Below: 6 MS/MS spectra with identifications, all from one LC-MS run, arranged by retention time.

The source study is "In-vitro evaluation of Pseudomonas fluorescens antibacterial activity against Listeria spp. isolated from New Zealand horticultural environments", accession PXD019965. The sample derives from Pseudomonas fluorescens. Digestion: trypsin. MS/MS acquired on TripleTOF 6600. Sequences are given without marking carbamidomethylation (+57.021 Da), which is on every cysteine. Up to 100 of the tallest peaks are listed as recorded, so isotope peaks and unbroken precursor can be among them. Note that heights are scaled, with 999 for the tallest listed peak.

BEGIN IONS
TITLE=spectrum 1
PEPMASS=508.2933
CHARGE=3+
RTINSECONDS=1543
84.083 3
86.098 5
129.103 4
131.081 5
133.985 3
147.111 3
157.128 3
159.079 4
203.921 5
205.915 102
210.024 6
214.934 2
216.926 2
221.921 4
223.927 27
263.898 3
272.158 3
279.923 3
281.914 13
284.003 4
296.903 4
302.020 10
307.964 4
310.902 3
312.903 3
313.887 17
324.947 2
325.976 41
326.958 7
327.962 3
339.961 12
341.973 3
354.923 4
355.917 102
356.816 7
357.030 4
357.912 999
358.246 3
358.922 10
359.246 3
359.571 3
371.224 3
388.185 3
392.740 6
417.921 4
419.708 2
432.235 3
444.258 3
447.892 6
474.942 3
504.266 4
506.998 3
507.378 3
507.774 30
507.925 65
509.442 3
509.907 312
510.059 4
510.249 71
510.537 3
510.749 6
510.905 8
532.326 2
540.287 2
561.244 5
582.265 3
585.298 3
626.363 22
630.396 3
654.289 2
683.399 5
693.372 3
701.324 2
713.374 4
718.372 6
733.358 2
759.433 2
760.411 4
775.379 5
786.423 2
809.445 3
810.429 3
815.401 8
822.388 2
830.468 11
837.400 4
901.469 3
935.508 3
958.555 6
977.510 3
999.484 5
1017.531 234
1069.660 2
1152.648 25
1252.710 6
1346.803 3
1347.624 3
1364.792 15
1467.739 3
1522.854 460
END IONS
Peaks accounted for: 147.111: y1+, 630.396: y7+, 759.433: y8+, 830.468: y9+, 958.555: y10+, 1152.648: y12+, 626.363: y13++, 1364.792: y14+, 159.079: b2+, 272.158: b3+, 371.224: b4+, 504.266: b11++, 129.103: y1-H2O+, 1346.803: y14-H2O+, 131.081: a2+, 86.098: imm. L/I
Peptide: SALVGHKAEGGAGLKK
Reliability: probable
Lower-ranked matches: -
Modifications: none; Protein: DNA-directed RNA polymerase subunit beta (rpoB, Q3K5Y1); Position in protein: 982-997

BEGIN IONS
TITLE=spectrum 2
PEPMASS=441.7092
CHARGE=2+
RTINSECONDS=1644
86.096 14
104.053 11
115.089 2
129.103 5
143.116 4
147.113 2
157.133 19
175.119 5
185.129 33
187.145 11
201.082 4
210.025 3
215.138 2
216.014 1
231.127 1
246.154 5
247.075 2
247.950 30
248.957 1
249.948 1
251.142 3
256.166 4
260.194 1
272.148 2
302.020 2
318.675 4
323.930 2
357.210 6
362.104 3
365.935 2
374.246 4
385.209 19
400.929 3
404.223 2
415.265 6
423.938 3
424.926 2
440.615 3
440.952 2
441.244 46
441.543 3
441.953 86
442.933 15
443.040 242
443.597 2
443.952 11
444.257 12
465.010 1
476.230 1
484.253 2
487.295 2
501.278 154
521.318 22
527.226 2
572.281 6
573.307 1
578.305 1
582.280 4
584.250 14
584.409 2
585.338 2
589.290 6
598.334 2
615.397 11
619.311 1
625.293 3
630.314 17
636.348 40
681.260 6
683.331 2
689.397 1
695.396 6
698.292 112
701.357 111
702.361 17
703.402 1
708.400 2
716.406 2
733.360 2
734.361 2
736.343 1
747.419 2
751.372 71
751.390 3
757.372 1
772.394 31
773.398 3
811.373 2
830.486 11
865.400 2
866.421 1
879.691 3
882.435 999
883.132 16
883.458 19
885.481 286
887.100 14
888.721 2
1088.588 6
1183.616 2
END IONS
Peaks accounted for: 175.119: y1+, 246.154: y2+, 374.246: y3+, 521.318: y4+, 636.348: y5+, 318.675: y5++, 751.372: y6+, 247.075: b2+, 362.104: b3+, 619.311: y5-NH3+, 733.360: y6-H2O+, 734.361: y6-NH3+, 104.053: imm. M
Peptide: MDDFKAR
Reliability: probable
Lower-ranked matches: -
Modifications: none

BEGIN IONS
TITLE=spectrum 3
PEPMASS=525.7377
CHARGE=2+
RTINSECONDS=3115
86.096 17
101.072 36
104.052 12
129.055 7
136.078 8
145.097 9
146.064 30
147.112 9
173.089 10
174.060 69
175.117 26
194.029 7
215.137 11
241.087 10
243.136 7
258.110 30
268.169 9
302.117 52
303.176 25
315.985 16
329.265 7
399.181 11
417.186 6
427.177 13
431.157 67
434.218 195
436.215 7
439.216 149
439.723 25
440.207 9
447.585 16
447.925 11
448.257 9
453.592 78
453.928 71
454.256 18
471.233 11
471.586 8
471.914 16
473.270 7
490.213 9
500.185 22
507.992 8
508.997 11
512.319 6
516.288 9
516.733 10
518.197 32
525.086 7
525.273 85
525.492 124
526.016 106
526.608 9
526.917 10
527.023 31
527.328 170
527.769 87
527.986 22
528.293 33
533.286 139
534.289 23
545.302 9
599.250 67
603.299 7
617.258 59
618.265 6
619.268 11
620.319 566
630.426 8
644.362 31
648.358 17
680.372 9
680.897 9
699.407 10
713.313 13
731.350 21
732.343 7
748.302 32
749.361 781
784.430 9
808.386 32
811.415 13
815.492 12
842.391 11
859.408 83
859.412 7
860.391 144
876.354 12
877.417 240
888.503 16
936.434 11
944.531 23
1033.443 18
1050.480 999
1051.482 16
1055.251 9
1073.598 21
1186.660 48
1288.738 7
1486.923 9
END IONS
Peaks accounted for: 175.117: y1+, 303.176: y2+, 434.218: y3+, 533.286: y4+, 620.319: y5+, 749.361: y6+, 877.417: y7+, 439.216: y7++, 174.060: b1+, 302.117: b2+, 431.157: b3+, 518.197: b4+, 617.258: b5+, 748.302: b6+, 876.354: b7+, 417.186: y3-NH3+, 603.299: y5-NH3+, 731.350: y6-H2O+, 732.343: y6-NH3+, 859.408: y7-H2O+, 860.391: y7-NH3+, 500.185: b4-H2O+, 599.250: b5-H2O+, 146.064: a1+, 516.733: prec-H2O++, 258.110: QE internal, 101.072: imm. Q, 104.052: imm. M, 534.289: y4+ M+1, 618.265: b5+ M+1
Peptide: [+42.0106]-MQESVMQR
Reliability: confident
Lower-ranked matches: -
Modifications: acetylation on the N-terminus

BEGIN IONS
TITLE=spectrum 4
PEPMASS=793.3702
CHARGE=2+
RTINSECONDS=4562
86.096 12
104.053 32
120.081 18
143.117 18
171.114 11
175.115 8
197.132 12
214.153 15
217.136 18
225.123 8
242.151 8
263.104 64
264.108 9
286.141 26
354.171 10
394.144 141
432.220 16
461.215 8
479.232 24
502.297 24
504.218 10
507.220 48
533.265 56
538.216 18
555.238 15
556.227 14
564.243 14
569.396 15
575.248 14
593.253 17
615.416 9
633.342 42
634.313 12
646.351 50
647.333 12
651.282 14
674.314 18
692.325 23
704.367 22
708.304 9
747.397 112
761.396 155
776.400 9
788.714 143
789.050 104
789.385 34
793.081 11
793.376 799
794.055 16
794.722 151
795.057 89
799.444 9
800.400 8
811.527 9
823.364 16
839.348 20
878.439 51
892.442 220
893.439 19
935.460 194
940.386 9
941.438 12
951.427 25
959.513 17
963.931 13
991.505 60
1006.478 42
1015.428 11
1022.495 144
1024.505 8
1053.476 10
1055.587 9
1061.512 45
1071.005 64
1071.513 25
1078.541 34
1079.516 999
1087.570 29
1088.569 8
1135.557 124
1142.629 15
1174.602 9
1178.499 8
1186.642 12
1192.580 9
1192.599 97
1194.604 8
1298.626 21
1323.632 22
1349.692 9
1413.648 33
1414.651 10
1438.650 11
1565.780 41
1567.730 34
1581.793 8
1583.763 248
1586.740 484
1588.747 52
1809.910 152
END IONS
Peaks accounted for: 432.220: y3+, 533.265: y4+, 646.351: y5+, 747.397: y6+, 878.439: y7+, 935.460: y8+, 1022.495: y9+, 1079.516: y10+, 1192.599: y11+, 1323.632: y12+, 1438.650: y13+, 263.104: b2+, 394.144: b3+, 507.220: b4+, 564.243: b5+, 651.282: b6+, 708.304: b7+, 839.348: b8+, 940.386: b9+, 1053.476: b10+, 1061.512: y10-H2O+, 1174.602: y11-H2O+, 479.232: a4+, 143.117: IG-CO internal, 171.114: IG internal, 86.096: imm. L/I, 104.053: imm. M, 120.081: imm. F, 264.108: b2+ M+1
Peptide: FDMIGSGMTLTQER
Reliability: confident
Lower-ranked matches: -
Modifications: none

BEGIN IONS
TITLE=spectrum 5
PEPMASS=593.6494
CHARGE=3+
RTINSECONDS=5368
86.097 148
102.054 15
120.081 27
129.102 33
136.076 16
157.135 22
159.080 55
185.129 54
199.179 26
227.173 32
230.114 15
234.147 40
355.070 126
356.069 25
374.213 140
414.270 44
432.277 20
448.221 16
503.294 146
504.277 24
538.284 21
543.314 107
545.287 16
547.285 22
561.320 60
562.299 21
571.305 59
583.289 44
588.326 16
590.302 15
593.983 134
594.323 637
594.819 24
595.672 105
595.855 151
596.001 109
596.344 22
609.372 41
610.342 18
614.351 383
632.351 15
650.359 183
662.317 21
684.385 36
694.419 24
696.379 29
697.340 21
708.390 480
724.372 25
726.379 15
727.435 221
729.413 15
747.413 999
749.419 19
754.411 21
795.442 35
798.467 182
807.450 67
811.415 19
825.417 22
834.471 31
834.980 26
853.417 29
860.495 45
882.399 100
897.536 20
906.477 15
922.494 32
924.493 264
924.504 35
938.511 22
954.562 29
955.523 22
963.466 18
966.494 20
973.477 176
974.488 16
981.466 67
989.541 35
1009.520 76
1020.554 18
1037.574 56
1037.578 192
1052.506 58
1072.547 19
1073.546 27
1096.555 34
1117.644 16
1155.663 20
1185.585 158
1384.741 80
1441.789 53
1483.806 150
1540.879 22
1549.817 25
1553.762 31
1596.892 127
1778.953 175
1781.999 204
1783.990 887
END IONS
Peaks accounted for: 414.270: y4+, 543.314: y5+, 614.351: y6+, 727.435: y7+, 798.467: y8+, 897.536: y9+, 954.562: y10+, 1117.644: y11+, 1549.817: y15+, 230.114: b3+, 448.221: b5+, 547.285: b6+, 662.317: b7+, 882.399: b9+, 981.466: b10+, 1052.506: b11+, 129.102: y1-H2O+, 596.344: y6-H2O+, 1384.741: y14-H2O+, 963.466: b10-H2O+, 86.097: imm. L/I, 102.054: imm. E, 120.081: imm. F, 136.076: imm. Y
Peptide: SAAFAVDYGVAIAEGPLK
Reliability: confident
Lower-ranked matches: -
Modifications: none; Protein: Thiol peroxidase (tpx, A0A5E6MM15); Position in protein: 110-127

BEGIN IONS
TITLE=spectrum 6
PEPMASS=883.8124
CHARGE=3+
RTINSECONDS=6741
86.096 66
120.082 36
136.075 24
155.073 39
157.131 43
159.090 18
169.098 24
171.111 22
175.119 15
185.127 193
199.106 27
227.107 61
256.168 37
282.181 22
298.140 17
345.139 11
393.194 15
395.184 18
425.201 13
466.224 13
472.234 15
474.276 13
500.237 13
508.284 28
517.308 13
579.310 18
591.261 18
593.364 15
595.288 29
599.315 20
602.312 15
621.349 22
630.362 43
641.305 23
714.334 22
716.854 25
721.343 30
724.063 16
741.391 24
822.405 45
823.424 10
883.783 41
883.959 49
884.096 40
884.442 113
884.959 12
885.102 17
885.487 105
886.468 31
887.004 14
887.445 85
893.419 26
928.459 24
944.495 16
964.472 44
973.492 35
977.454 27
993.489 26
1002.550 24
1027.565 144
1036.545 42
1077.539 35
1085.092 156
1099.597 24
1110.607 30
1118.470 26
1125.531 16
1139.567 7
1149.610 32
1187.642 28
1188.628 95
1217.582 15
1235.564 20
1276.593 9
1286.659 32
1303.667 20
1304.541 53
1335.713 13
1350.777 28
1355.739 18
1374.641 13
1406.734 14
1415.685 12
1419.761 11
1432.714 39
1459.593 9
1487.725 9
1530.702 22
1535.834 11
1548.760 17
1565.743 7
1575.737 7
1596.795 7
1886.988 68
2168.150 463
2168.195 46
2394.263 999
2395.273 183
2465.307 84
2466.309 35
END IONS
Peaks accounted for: 175.119: y1+, 630.362: y5+, 1303.667: y11+, 1432.714: y12+, 716.854: y12++, 887.445: y15++, 1886.988: y16+, 2168.150: y19+, 2394.263: y21+, 2465.307: y22+, 185.127: b2+, 256.168: b3+, 579.310: b6+, 1188.628: y10-H2O+, 595.288: y10-NH3++, 1286.659: y11-NH3+, 1415.685: y12-NH3+, 1530.702: y13-NH3+, 822.405: y14-NH3++, 1027.565: y18-NH3++, 157.131: a2+, 169.098: AP internal, 282.181: LAP internal, 298.140: APE internal, 86.096: imm. L/I, 120.082: imm. F, 2395.273: y21+ M+1, 2466.309: y22+ M+1
Peptide: ALAPEPALLLLDEPFSNLDGELRR
Reliability: probable
Lower-ranked matches: -
Modifications: none